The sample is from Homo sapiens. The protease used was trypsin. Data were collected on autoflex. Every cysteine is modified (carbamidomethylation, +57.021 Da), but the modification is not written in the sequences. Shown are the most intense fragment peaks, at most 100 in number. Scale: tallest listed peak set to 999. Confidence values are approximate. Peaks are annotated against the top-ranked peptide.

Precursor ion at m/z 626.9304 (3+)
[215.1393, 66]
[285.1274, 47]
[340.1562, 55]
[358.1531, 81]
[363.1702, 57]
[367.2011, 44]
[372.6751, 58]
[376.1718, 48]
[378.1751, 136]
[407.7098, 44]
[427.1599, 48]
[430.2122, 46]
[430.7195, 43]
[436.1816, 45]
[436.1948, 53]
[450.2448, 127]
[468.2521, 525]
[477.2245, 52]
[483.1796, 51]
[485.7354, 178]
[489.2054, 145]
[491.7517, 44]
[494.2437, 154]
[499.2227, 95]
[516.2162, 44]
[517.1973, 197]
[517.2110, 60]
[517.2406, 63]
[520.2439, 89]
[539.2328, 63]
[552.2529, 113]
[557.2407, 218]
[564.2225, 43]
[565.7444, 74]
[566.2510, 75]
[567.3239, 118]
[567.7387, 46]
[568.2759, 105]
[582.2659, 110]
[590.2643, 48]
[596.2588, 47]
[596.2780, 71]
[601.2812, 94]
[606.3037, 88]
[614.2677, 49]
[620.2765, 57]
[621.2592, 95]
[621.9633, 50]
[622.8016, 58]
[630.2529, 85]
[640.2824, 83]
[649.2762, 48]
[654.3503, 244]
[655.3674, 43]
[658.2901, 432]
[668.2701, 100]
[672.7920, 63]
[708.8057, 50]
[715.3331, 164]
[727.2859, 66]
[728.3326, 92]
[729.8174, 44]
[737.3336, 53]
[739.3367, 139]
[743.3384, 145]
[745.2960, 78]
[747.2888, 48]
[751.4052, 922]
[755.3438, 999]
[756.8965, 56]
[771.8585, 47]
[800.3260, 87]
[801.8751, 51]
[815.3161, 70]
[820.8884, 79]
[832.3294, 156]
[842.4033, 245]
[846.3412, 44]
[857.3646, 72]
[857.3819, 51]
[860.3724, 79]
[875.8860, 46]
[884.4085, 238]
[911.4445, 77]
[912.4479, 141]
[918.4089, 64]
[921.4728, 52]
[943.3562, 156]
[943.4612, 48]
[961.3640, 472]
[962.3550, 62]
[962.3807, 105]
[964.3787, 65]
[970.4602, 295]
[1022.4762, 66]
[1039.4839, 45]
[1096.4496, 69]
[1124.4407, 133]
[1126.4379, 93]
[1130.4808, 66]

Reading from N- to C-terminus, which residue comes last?
Histidine, written H.

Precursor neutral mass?
The calculation (m/z − 1.00728) × 3 returns 1877.769 Da.

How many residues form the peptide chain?
It contains 15 residues.

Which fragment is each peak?
557.2407 -> y4; 658.2901 -> y5; 755.3438 -> y6; 378.1751 -> y6++; 918.4089 -> y7; 567.7387 -> y9++; 517.1973 -> b4; 614.2677 -> b5; 745.2960 -> b6; 832.3294 -> b7; 961.3640 -> b8; 1124.4407 -> b9; 376.1718 -> y3-H2O; 539.2328 -> y4-H2O; 640.2824 -> y5-H2O; 737.3336 -> y6-H2O; 672.7920 -> y11-H2O++; 727.2859 -> b6-H2O; 943.3562 -> b8-H2O; 489.2054 -> a4; 621.2592 -> parent-NH3+++

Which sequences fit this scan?
#1 DTYHPMSEYPTYHTH 99%